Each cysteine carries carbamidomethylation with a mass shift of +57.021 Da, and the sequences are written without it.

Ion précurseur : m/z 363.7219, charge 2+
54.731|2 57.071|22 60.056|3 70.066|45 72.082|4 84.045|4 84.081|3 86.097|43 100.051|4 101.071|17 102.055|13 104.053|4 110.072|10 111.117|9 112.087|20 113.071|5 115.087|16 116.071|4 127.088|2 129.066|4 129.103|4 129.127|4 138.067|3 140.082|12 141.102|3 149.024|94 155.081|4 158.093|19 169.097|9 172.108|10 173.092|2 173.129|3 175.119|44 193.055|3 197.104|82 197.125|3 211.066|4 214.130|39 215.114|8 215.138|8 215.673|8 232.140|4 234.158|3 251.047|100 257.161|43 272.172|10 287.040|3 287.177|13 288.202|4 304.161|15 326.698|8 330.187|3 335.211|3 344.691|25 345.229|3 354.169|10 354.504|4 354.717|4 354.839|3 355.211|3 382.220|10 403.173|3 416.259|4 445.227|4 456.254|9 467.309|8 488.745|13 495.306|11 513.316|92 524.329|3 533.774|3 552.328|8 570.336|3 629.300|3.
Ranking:
  GRPAIGR - 99%
PTMs: none | Elemental formula: C30H55N13O8 | Share of listed intensity explained: 50% | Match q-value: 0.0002 | Source protein: Levansucrase (Beta-D-fructofuranosyl transferase) (Sucrose 6-fructosyl transferase) (FRAAL2465, Q0RMY2) | Protein's organism: Frankia alni | Measured neutral mass: 725.429 Da | Stretches of unproven order: none
Fragment annotation: 70.066 [immonium P], 86.097 [immonium L/I], 112.087 [immonium R-NH3], 141.102 [internal-PA-CO], 158.093 [y1-NH3], 169.097 [internal-PA], 175.119 [y1], 197.104 [b2-NH3], 214.130 [b2], 215.114 [y2-NH3], 232.140 [y2], 257.161 [y5^2], 326.698 [y6-NH3^2], 335.211 [y6^2], 345.229 [y3], 354.717 [prec-H2O^2], 355.211 [prec-NH3^2], 382.220 [b4], 416.259 [y4], 467.309 [a5], 495.306 [b5], 513.316 [y5], 524.329 [a6], 552.328 [b6]

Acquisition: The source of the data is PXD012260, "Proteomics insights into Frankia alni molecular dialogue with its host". The sample comes from Frankia alni ACN14a. Sample conditions: strain: ACN14a. The sample was digested using trypsin. Instrument = Q Exactive.